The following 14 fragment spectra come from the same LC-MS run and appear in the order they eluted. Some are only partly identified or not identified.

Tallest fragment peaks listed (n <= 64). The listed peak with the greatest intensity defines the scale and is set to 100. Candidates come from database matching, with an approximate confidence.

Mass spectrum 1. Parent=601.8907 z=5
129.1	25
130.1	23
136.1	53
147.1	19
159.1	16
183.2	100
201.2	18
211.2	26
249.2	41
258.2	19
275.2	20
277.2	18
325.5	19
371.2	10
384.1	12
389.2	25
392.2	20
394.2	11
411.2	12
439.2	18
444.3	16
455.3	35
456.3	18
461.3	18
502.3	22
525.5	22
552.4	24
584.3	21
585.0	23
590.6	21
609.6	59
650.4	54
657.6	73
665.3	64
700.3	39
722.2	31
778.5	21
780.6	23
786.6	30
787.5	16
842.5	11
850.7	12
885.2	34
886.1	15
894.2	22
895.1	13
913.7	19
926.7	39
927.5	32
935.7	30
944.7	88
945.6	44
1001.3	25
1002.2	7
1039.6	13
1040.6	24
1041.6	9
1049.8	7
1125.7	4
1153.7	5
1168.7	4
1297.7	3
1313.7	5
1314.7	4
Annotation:
147.1  y1 +K
275.2  y2 +Q
461.3  y3 +W
1313.7  y10
657.6  y10 2+
722.2  y11 2+ +E
786.6  y12 2+ +E
1049.8  y17 2+
700.3  y17 3+
277.2  b2 +YI
392.2  b3 +D
665.3  b6 +SAD
778.5  b7 +L
129.1  y1-H2O
258.2  y2-NH3
444.3  y3-NH3
249.2  a2
944.7  y15 2+ or b17 2+
136.1  Y immonium
159.1  W immonium
1314.7  y10 isotope
Assignment: YIDSADLEPITSQ[+0.9840]EEPVRYHEAWQK [40%]; alternatively YIDSADLEPITSQEEPVRYHEAWQK at M+1 [20%]; alternatively YIDSADLEPITSQEEPVR[+0.9840]YHEAWQK [15%]

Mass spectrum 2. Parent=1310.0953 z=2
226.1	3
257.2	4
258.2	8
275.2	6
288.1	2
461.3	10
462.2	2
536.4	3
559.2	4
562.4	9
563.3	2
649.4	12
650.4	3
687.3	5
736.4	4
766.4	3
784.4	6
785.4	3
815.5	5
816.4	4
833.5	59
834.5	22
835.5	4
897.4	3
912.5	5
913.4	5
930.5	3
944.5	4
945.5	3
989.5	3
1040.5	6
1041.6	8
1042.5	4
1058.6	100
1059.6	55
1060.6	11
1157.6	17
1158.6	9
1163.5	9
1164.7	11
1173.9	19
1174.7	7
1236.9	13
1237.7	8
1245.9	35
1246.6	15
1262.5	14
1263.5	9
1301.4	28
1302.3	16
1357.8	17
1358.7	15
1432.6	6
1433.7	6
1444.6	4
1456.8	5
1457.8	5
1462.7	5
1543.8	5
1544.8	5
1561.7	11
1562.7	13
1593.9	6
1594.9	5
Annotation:
275.2  y2 +QK
461.3  y4 +GE
562.4  y5 +T
649.4  y6 +S
736.4  y7 +S
833.5  y8 +P
1058.6  y10 +PQ
1157.6  y11 +V
1357.8  y13 +SL
1456.8  y14 +V
1593.9  y15 +H
1245.9  y20 2+
913.4  b5
1163.5  b7 +IH
1262.5  b8 +V
1462.7  b10 +SL
1561.7  b11 +V
257.2  y2-H2O
258.2  y2-NH3
815.5  y8-H2O
944.5  y9-NH3
1040.5  y10-H2O
1041.6  y10-NH3
226.1  b2-H2O
1444.6  b10-H2O
1543.8  b11-H2O
1544.8  b11-NH3
1236.9  y20-H2O 2+ or b20 2+
1301.4  precursor-H2O 2+
462.2  y4 isotope
563.3  y5 isotope
650.4  y6 isotope
834.5  y8 isotope
1042.5  y10-NH3 isotope
1059.6  y10 isotope
1158.6  y11 isotope
1263.5  b8 isotope
1358.7  y13 isotope
1457.8  y14 isotope
1562.7  b11 isotope
1594.9  y15 isotope
Assignment: ENFC[+305.0682]NIHVSLVPQPSSTGEQK [85%]
Modified residues: glutathionylation on C4
Matched intensity: 79%
Protein match: CTP synthase 1 (CTPS1, P17812)
Order not shown by the fragments: N2-N5, S9-L10, P12-Q13, G18-E19, Q20-K21

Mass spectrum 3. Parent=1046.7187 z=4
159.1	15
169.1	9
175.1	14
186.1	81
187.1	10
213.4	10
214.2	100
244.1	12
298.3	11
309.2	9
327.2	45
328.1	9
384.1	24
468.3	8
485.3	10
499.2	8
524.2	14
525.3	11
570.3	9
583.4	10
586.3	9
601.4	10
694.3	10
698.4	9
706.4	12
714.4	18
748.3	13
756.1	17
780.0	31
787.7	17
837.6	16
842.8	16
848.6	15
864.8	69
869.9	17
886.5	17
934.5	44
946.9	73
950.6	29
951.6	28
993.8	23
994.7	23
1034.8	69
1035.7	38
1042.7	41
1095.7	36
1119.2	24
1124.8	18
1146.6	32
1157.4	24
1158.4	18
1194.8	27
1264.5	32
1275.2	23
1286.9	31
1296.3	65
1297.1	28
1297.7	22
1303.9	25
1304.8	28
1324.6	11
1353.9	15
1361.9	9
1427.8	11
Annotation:
175.1  y1 +R
950.6  y9
601.4  y11 2+ +HN
714.4  y13 2+ +PE
837.6  y23 3+
1303.9  y24 2+ +P
869.9  y24 3+
1361.9  y25 2+ +D
1286.9  y35 3+
1324.6  y36 3+ +L
214.2  b2 +NV
327.2  b3 +L
384.1  b4 +G
570.3  b5 +W
698.4  b6 +Q
309.2  b3-H2O
186.1  a2
1427.8  b26 2+ or y13
159.1  W immonium
Assignment: NVLGWQDANSTEFDPTTSHPVVVDM[+15.9949]PEHNPGQM[+15.9949]GGTMR [25%]; alternatively NVLGWQDANSTEFDPTTSHPVVVDM[+15.9949]PEHNP[+15.9949]GQMGGTMR [15%]; alternatively NVLGWQDANSTEFDPTTSHPVVVDM[+15.9949]PEHNPGQMGGTM[+15.9949]R [5%]; alternatively NVLGW[+15.9949]QDANSTEFDPTTSHPVVVDM[+15.9949]PEHNPGQMGGTMR [5%]
Too few site-determining ions to place the modification firmly.

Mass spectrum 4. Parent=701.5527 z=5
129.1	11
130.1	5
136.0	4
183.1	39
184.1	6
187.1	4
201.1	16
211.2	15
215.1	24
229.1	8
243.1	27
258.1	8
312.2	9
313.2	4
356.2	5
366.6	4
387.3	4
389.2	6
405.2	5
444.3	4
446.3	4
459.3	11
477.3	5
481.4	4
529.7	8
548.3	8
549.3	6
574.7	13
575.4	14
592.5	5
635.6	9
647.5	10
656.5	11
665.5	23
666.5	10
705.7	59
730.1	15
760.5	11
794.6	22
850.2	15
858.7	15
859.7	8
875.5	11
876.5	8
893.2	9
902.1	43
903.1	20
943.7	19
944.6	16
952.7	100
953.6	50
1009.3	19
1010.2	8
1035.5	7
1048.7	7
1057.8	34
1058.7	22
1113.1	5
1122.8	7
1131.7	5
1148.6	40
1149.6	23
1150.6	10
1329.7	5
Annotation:
477.3  y3 +W[+15.9949]QK
548.3  y4 +A
1329.7  y10
665.5  y10 2+
730.1  y11 2+ +E
794.6  y12 2+ +E
858.7  y13 2+ +Q
902.1  y14 2+ +S
952.7  y15 2+ +T
635.6  y15 3+
1009.3  y16 2+ +I
1057.8  y17 2+ +P
705.7  y17 3+
243.1  b2 +LE
356.2  b3 +I
647.5  b5 +KY
760.5  b6 +I
875.5  b7 +D
1148.6  b10 +SAD
574.7  b10 2+
129.1  y1-H2O
258.1  y2-NH3
459.3  y3-H2O
893.2  y14-H2O 2+
1048.7  y17-H2O 2+
1113.1  y18-H2O 2+
1131.7  b10-NH3
215.1  a2
136.0  Y immonium
1149.6  b10 isotope
Assignment: LEIKYIDSADLEPITSQEEPVRYHEAW[+15.9949]QK [75%]

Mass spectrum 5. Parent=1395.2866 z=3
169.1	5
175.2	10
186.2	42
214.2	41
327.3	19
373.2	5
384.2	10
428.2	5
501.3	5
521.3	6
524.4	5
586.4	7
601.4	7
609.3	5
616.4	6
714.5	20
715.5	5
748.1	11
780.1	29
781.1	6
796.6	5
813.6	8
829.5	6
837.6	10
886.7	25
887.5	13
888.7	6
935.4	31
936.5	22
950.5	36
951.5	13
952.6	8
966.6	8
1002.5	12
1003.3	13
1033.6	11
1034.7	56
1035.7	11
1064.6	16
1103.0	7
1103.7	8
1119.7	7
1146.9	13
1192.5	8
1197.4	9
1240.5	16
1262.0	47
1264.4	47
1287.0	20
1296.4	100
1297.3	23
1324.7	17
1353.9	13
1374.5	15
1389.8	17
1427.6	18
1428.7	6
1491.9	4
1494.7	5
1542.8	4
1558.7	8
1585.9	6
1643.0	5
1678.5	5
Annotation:
175.2  y1 +R
521.3  y5
796.6  y7 +QM[+15.9949]
950.5  y9 +PG
1064.6  y10 +N
601.4  y11 2+ +H
1558.7  y14 +MPE
780.1  y14 2+
837.6  y15 2+ +D
1034.7  y19 2+
1103.0  y20 2+ +H
1146.9  y21 2+ +S
1197.4  y22 2+ +T
1296.4  y24 2+ +PT
1353.9  y25 2+ +D
1491.9  y27 2+ +EF
1585.9  y29 2+ +ST
1643.0  y30 2+ +N
1678.5  y31 2+ +A
1324.7  y36 3+
214.2  b2 +NV
327.3  b3 +L
384.2  b4 +G
586.4  b5 +W[+15.9949]
829.5  b7 +QD
186.2  a2
714.5  b6 or y13 2+
951.5  y9 isotope
Assignment: NVLGW[+15.9949]QDANSTEFDPTTSHPVVVDMPEHNPGQM[+15.9949]GGTMR [80%]; alternatively NVLGW[+15.9949]QDANSTEFDPTTSHPVVVDMPEHNPGQMGGTM[+15.9949]R [5%]
Too few site-determining ions to place the modification firmly.
Protein match: CTP synthase 1 (CTPS1, P17812)

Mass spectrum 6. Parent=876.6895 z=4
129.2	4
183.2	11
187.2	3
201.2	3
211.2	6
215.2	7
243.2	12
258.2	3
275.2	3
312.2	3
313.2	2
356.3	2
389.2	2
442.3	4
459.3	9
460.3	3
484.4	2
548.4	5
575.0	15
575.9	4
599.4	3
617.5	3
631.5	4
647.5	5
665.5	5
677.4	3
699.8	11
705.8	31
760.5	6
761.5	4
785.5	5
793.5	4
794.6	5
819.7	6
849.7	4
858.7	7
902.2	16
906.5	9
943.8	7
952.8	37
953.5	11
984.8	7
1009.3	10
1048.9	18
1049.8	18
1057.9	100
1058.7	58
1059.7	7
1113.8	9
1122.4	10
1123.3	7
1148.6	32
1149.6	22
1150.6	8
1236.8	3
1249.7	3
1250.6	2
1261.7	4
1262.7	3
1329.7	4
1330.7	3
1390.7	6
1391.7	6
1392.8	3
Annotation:
275.2  y2 +QK
548.4  y4 +AW[+15.9949]
677.4  y5 +E
1329.7  y10
665.5  y10 2+
902.2  y14 2+
952.8  y15 2+ +T
1009.3  y16 2+ +I
1057.9  y17 2+ +P
705.8  y17 3+
1122.4  y18 2+ +E
243.2  b2 +LE
356.3  b3 +I
484.4  b4 +K
647.5  b5 +Y
760.5  b6 +I
1148.6  b10
575.0  b10 2+
1261.7  b11 +L
631.5  b11 2+
1390.7  b12 +E
258.2  y2-NH3
459.3  y3-H2O
215.2  a2
1048.9  y17-H2O 2+ or y17-NH3 2+
761.5  b6 isotope
1149.6  b10 isotope
1262.7  b11 isotope
1330.7  y10 isotope
1391.7  b12 isotope
Assignment: LEIKYIDSADLEPITSQEEPVRYHEAW[+15.9949]QK [75%]

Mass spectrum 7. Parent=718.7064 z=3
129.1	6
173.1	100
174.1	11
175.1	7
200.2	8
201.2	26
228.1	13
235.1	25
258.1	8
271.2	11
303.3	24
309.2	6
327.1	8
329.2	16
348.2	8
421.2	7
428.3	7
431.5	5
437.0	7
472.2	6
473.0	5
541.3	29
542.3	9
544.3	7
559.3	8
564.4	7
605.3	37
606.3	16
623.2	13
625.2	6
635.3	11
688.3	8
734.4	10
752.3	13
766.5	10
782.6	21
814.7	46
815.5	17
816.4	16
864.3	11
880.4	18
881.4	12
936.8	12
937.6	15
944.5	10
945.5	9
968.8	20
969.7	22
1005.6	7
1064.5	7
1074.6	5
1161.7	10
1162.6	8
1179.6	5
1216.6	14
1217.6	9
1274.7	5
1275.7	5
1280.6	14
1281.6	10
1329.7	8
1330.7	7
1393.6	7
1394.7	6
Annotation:
421.2  y3 +VM[+15.9949]R
623.2  y4 +W[+15.9949]
752.3  y5 +E
880.4  y6 +Q
1064.5  y8 +AI
1179.6  y9 +D
1280.6  y10 +T
1393.6  y11 +I
814.7  y13 2+ +PH
864.3  y14 2+ +V
201.2  b2 +TV
329.2  b3 +Q
428.3  b4 +V
1161.7  b11
1274.7  b12 +I
605.3  y4-H2O
688.3  y11-H2O 2+
173.1  a2
881.4  y6 isotope
1162.6  b11 isotope
1275.7  b12 isotope
1281.6  y10 isotope
1394.7  y11 isotope
Assignment: TVQVVPHITDAIQEW[+15.9949]VM[+15.9949]R [75%]

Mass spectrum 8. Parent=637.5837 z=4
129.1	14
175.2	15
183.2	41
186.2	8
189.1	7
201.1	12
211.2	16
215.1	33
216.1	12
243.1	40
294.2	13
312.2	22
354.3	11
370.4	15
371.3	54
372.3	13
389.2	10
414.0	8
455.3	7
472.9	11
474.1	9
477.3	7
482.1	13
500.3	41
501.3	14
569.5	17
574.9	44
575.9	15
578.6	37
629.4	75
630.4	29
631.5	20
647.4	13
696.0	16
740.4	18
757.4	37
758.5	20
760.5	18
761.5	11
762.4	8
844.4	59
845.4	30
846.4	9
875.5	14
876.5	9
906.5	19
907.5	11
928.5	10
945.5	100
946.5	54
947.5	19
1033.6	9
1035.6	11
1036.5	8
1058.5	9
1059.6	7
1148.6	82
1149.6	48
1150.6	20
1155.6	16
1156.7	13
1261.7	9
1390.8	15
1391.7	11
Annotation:
175.2  y1 +R
371.3  y3 +PV
186.2  y3 2+
500.3  y4 +E
629.4  y5 +E
757.4  y6 +Q
844.4  y7 +S
945.5  y8 +T
1058.5  y9 +I
1155.6  y10 +P
578.6  y10 2+
243.1  b2 +LE
647.4  b5 +IKY
760.5  b6 +I
875.5  b7 +D
482.1  b8 2+ +S
1033.6  b9 +A
1148.6  b10 +D
574.9  b10 2+
1261.7  b11 +L
1390.8  b12 +E
696.0  b12 2+
354.3  y3-NH3
740.4  y6-NH3
928.5  y8-NH3
215.1  a2
372.3  y3 isotope
501.3  y4 isotope
758.5  y6 isotope
761.5  b6 isotope
845.4  y7 isotope
876.5  b7 isotope
946.5  y8 isotope
1059.6  y9 isotope
1149.6  b10 isotope
1156.7  y10 isotope
1391.7  b12 isotope
Assignment: LEIKYIDSADLEPITSQEEPVR at M+2 [99%]
Modified residues: none
Matched intensity: 73%
Protein match: CTP synthase 1 (CTPS1, P17812)
Order not shown by the fragments: L1-E2, I3-Y5, P20-V21

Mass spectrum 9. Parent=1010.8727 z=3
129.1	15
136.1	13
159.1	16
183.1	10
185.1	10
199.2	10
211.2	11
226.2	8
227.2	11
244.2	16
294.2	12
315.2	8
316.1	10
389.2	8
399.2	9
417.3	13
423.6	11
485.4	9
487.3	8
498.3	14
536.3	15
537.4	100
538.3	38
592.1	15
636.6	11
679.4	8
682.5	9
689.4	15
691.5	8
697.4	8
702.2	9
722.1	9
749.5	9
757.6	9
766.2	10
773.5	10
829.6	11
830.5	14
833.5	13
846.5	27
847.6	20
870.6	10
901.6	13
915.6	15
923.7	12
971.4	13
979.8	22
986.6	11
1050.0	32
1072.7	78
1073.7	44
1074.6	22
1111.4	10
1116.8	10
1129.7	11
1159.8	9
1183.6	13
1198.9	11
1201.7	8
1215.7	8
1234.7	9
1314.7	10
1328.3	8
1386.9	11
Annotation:
244.2  y2 +PK
537.4  y5 +PPV
636.6  y6 +V
749.5  y7 +L
846.5  y8 +P
1072.7  y10 +PE
1386.9  y12 +WQ
316.1  b3 +SDL
417.3  b4 +T
773.5  b7 +VKE
901.6  b8 +K
915.6  b15 2+
979.8  b16 2+ +Q
129.1  y1-H2O
226.2  y2-H2O
227.2  y2-NH3
829.6  y8-NH3
870.6  y15-H2O 2+
185.1  b2-H2O
399.2  b4-H2O
498.3  b5-H2O
159.1  W immonium
538.3  y5 isotope
1073.7  y10 isotope
Assignment: SDLTVKEKEELIEEWQPEPLVPPVPK at M+1 [60%]; alternatively SDLTVKEKEELIEEWQ[+0.9840]PEPLVPPVPK [30%]
Deamidation and a 13C precursor both add about 1 Da.
Protein match: Serine palmitoyltransferase 1 (SPTLC1, O15269)

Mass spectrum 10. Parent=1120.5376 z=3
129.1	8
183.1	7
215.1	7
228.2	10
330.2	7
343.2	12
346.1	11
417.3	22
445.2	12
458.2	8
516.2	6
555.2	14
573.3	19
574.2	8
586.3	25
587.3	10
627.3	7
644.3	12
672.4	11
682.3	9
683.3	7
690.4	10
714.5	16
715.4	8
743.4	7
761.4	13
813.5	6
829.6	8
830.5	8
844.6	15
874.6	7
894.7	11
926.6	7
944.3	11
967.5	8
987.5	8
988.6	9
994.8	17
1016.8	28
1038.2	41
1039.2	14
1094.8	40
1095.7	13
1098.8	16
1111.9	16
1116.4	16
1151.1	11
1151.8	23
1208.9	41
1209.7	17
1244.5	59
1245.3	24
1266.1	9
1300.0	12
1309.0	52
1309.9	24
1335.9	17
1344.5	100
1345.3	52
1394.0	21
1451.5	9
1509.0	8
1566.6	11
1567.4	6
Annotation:
417.3  y4
690.4  y7 +TGD
761.4  y8 +A
874.6  y9 +L
987.5  y10 +L
1116.4  y11 +E
944.3  y18 2+
994.8  y19 2+ +T
1038.2  y20 2+ +S
1094.8  y21 2+ +I
1151.8  y22 2+ +I
1208.9  y23 2+ +D
1244.5  y24 2+ +A
1309.0  y25 2+ +E
1344.5  y26 2+ +A
1394.0  y27 2+ +V
1566.6  y30 2+ +DDD
129.1  b2 +GA
228.2  b3 +V
343.2  b4 +D
458.2  b5 +D
573.3  b6 +D
586.3  b12 2+
215.1  y2-NH3
555.2  b6-H2O
644.3  a7
672.4  b7 or y7-H2O
1300.0  b25 2+ or y25-H2O 2+
1335.9  b26 2+ or y26-H2O 2+
574.2  b6 isotope
Assignment: GAVDDDVAEADIISTVEFN[+0.9840]HSGELLATGDKGGR [85%]
Modified residues: deamidation on N19
Matched intensity: 60%
Protein match: Serine/threonine-protein phosphatase 2A 55 kDa regulatory subunit B alpha isoform (PPP2R2A, P63151)
Order not shown by the fragments: G1-A2, V16-G22, T27-D29, K30-R33

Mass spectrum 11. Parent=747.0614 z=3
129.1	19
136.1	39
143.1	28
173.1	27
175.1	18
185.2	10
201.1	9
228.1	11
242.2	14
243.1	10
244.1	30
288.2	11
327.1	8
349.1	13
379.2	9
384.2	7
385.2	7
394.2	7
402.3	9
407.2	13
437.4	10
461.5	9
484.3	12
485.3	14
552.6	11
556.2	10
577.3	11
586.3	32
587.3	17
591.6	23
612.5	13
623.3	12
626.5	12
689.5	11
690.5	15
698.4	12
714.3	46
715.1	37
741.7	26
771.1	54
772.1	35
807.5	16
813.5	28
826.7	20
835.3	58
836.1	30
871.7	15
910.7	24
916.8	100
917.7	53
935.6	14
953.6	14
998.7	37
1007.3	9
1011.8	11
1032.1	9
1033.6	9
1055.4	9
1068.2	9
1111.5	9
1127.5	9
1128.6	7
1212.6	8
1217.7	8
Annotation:
175.1  y1 +R
288.2  y2 +L
484.3  y4 +PV
612.5  y5 +Q
910.7  y8 +GQL
591.6  y10 2+ +RD
714.3  y12 2+ +FV
771.1  y13 2+ +L
835.3  y14 2+ +Q
916.8  y15 2+ +Y
1033.6  y17 2+ +AY
689.5  y17 3+
173.1  b2 +DG
244.1  b3 +A
407.2  b4 +Y
698.4  b6 +YQ
379.2  a4
136.1  Y immonium
Assignment: DGAYYQLFVRDGQLQPVLR at M+1 [99%]
Modified residues: none
Matched intensity: 42%
Protein match: tRNA (34-2'-O)-methyltransferase regulator WDR6 (WDR6, Q9NNW5)
Order not shown by the fragments: D1-G2, F8-V9, R10-D11, G12-L14, P16-V17

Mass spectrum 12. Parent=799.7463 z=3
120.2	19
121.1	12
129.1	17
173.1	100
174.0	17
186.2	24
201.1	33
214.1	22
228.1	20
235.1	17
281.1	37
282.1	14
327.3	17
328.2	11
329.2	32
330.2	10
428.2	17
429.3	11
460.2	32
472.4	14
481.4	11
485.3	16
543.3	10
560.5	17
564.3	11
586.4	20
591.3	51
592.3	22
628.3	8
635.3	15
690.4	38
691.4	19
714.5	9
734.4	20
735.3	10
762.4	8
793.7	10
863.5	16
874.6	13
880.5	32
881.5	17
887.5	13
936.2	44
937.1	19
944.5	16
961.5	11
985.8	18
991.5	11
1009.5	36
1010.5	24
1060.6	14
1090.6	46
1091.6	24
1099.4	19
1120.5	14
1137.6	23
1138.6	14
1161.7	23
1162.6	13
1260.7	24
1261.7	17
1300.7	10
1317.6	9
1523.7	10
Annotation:
460.2  y4
591.3  y5 +M
690.4  y6 +V
880.5  y7 +W[+3.9949]
1009.5  y8 +E
1137.6  y9 +Q
1523.7  y13
762.4  y13 2+
887.5  y15 2+ +HI
936.2  y16 2+ +P
985.8  y17 2+ +V
1099.4  y19 2+ +QV
201.1  b2 +TV
329.2  b3 +Q
428.2  b4 +V
874.6  b8
1161.7  b11 +TDA
1260.7  b12 +V
129.1  y1-H2O
863.5  y7-NH3
991.5  y8-H2O
1120.5  y9-NH3
173.1  a2
1090.6  b10 or b19 2+
592.3  y5 isotope
691.4  y6 isotope
881.5  y7 isotope
1010.5  y8 isotope
1138.6  y9 isotope
1162.6  b11 isotope
1261.7  b12 isotope
Assignment: TVQVVPHITDAVQEW[+3.9949]VMNQAK [90%]
Modified residues: oxidation to kynurenine on W15
Matched intensity: 61%
Protein match: CTP synthase 2 (CTPS2, Q9NRF8)
Order not shown by the fragments: T1-V2, H7-I8, T9-A11, N18-K21

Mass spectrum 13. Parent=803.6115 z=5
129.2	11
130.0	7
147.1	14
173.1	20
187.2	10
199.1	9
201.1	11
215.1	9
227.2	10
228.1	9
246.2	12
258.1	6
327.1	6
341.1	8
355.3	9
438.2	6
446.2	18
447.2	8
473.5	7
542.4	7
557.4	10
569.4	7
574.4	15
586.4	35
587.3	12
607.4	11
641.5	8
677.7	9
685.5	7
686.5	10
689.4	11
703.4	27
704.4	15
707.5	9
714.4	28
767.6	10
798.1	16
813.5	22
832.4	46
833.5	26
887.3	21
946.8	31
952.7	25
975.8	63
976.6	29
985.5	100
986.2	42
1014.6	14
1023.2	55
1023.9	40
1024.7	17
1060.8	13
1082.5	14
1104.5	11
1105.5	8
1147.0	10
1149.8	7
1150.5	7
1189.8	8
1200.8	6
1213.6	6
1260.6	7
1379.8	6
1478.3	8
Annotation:
147.1  y1 +K
246.2  y2 +V
446.2  y4 +SI
574.4  y5 +Q
703.4  y6 +E
832.4  y7 +E
473.5  y8 2+ +L
1150.5  y20 2+
201.1  b2 +IS
689.4  b18 3+
1478.3  b26 2+
986.2  b26 3+
1104.5  b29 3+ +LLE
129.2  y1-H2O
685.5  y6-H2O
173.1  a2
952.7  y25 3+ or b25 3+
1023.9  y18 2+ or b27 3+
704.4  y6 isotope
833.5  y7 isotope
Assignment: ISMFCHVNPEQVICIHDVSSTYRVPVLLEEQSIVK at M+1 [65%]; alternatively ISMFCHVN[+0.9840]PEQVICIHDVSSTYRVPVLLEEQSIVK [15%]
Deamidation and a 13C precursor both add about 1 Da.
Protein match: CTP synthase 2 (CTPS2, Q9NRF8)

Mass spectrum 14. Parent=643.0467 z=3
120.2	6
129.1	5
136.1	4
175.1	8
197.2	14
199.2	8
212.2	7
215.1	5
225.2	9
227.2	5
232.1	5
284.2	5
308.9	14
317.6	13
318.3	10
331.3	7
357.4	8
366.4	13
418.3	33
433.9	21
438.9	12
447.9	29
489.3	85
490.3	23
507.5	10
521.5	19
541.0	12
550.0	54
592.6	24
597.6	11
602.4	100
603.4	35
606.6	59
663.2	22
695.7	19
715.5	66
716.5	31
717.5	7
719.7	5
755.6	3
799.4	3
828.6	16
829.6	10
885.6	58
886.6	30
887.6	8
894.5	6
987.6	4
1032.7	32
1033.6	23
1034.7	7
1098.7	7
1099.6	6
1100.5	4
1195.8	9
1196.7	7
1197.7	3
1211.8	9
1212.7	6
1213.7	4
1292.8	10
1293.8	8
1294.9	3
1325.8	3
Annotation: nothing assigned
Assignment: unidentified

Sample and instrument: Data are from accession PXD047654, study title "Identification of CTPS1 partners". Species of origin: Homo sapiens. Conditions of this sample: strain: HEK293T; material: cells; extract: GFP-Trap immunoprecipitate, on-bead tryptic digest. Digested with trypsin. Instrument and fragmentation method: Orbitrap Fusion, HCD. The fragment scans are low resolution (about ±0.5 m/z).